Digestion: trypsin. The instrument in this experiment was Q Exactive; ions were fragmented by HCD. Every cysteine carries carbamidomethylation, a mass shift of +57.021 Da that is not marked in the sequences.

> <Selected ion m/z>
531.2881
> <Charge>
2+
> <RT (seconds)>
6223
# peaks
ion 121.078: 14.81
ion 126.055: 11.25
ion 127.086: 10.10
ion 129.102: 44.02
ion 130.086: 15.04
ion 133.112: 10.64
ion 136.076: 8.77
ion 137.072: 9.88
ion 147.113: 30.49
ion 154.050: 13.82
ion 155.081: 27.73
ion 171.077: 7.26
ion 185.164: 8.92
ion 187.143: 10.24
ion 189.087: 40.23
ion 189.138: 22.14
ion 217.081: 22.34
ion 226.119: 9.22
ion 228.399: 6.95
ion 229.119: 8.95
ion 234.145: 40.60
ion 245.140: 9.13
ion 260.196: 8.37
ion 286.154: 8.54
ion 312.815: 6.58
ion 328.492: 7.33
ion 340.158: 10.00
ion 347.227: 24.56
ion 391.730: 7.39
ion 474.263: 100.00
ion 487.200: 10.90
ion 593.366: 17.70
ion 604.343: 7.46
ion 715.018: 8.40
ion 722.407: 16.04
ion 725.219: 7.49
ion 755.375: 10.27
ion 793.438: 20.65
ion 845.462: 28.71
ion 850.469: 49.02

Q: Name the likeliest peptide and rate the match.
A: GGPGAEFVLSK
Chance of being right: 0.99
Could also be: none close

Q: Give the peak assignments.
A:
147.113  y1 +K
234.145  y2 +S
347.227  y3 +L
593.366  y5 +FV
722.407  y6 +E
793.438  y7 +A
850.469  y8 +G
474.263  y9²⁺ +P
340.158  b5
129.102  y1-H2O
130.086  y1-NH3
127.086  int. GP-CO
155.081  int. GP
226.119  int. PGA